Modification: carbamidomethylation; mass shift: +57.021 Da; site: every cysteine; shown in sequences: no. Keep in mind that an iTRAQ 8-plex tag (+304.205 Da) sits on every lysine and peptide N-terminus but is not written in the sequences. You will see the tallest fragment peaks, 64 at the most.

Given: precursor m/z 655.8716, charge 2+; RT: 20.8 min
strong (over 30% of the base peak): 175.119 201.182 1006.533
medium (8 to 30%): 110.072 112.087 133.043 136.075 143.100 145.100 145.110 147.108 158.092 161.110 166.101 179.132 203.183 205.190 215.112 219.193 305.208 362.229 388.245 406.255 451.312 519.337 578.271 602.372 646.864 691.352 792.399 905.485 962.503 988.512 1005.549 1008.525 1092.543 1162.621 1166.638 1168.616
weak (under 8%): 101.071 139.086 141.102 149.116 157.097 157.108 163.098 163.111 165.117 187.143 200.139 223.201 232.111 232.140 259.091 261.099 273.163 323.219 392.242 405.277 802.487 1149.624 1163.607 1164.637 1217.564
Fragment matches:
| m/z | ion |
|---|---|
| 112.087 | imm. R-NH3 |
| 133.043 | imm. C(cam) |
| 157.108 | y1-H2O |
| 158.092 | y1-NH3 |
| 175.119 | y1 |
| 215.112 | y2-NH3 |
| 232.140 | y2 |
| 406.255 | b1 |
| 519.337 | b2 |
| 578.271 | y5 |
| 602.372 | b3-H2O |
| 646.864 | parent-H2O^2 |
| 691.352 | y6 |
| 792.399 | y7 |
| 802.487 | b5-H2O |
| 905.485 | y8 |
Peptide: TITLSCVGR 99%
Precursor mass error: -3.4 ppm
Share of listed intensity explained: 30%
Bonds covered: 6 of 8
Source protein: Putative complement factor h (FH, A0A3Q9U4I2)
Observed mass: 1309.729 Da
Peptide ends: one end was not made by the enzyme

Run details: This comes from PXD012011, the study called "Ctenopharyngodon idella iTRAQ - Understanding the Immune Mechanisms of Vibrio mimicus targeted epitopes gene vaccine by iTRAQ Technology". Taxon: Ctenopharyngodon idella. Proteolytic enzyme: trypsin. Mass spectrometer: Q Exactive.